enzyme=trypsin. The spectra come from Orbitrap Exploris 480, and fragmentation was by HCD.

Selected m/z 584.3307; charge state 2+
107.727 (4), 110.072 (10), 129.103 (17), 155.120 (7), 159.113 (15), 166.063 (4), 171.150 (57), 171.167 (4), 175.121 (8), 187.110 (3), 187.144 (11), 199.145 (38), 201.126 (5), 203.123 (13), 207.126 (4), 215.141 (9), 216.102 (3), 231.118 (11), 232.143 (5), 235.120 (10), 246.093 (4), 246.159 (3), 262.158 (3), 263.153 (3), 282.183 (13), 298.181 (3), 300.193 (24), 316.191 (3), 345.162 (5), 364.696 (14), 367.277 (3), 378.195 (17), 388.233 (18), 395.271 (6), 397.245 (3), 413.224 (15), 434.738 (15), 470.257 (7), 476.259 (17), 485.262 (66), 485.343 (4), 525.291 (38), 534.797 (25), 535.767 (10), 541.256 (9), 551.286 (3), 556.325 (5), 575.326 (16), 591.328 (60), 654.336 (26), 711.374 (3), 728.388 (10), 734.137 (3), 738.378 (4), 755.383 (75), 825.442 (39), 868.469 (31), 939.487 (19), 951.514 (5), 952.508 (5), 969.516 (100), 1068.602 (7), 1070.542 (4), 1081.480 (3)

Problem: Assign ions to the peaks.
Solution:
mz,ion
969.516,y(9)
755.383,y(7)
485.262,y(9)²⁺
171.150,a(2)
525.291,y(5)
199.145,b(2)
868.469,y(8)
654.336,y(6)
534.797,y(10)²⁺
300.193,b(3)
388.233,y(4)
476.259,y(9)-H2O²⁺
378.195,y(7)²⁺
575.326,prec-H2O²⁺
434.738,y(8)²⁺
282.183,b(3)-H2O
187.144,int TL-CO
110.072,H immonium
215.141,int TL
175.121,y(1)
395.271,b(4)-H2O
201.126,int VT
232.143,y(2)
951.514,y(9)-H2O
298.181,int TLT-H2O
316.191,int TLT

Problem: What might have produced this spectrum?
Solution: VVTLTEHGVGR
Confidence: 99%
Other possibilities: nothing close
Likely co-fragmented peptide: VMNPHPFTAR (2+), giving b(2) 231.118, y(2) 246.159, b(3) 345.162, y(5) 591.328, y(6) 728.388, y(7) 825.442, y(8) 939.487